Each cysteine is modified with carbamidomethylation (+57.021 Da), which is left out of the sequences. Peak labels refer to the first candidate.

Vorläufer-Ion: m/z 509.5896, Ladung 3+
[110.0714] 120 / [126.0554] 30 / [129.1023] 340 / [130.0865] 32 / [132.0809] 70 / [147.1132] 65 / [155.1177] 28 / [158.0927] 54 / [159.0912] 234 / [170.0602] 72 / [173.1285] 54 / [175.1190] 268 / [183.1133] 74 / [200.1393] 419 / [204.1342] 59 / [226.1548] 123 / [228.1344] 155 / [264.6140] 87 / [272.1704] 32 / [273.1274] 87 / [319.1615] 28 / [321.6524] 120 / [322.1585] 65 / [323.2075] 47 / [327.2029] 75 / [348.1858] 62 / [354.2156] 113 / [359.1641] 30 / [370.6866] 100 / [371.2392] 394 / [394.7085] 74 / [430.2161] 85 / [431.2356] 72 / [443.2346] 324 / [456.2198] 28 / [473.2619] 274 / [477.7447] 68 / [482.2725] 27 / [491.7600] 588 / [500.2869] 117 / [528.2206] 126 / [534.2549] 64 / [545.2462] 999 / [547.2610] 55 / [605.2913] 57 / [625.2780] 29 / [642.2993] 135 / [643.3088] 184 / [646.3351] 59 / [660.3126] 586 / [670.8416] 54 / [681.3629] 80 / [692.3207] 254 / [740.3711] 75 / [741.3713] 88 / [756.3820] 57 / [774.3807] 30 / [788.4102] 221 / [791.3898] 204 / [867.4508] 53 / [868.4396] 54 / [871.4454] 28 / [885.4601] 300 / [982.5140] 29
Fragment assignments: 175.1190 = y1 +R; 371.2392 = y3 +PV; 500.2869 = y4 +E; 660.3126 = y5 +C; 788.4102 = y6 +K; 394.7085 = y6^2+; 885.4601 = y7 +P; 443.2346 = y7^2+; 982.5140 = y8 +P; 491.7600 = y8^2+; 670.8416 = y11^2+ +SRD; 430.2161 = b3 +WSR; 545.2462 = b4 +D; 273.1274 = b4^2+; 642.2993 = b5 +P; 321.6524 = b5^2+; 867.4508 = b7 +PK; 158.0927 = y1-NH3; 354.2156 = y3-NH3; 482.2725 = y4-H2O; 868.4396 = y7-NH3; 528.2206 = b4-NH3; 264.6140 = b4-NH3^2+; 625.2780 = b5-NH3; 226.1548 = int. PK; 323.2075 = int. PPK; 456.2198 = int. SRDP; 159.0912 = Imm-W
Top candidate: WSRDPPKCEPVR 99%
Molecular formula: C66H103N21O19S | Calculated mass: 1525.7460 Da | Mass error: +0.6 ppm | Intensity explained: 60% | Bonds covered: 9 of 11 | Neutral mass: 1525.747 Da

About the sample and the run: The sample was prepared from Dreissena polymorpha. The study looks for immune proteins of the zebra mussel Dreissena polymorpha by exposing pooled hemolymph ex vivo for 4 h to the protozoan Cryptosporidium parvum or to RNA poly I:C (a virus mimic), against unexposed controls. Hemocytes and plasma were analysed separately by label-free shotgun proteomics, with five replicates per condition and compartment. Cleavage enzyme: trypsin. Analysis was carried out on Q Exactive HF.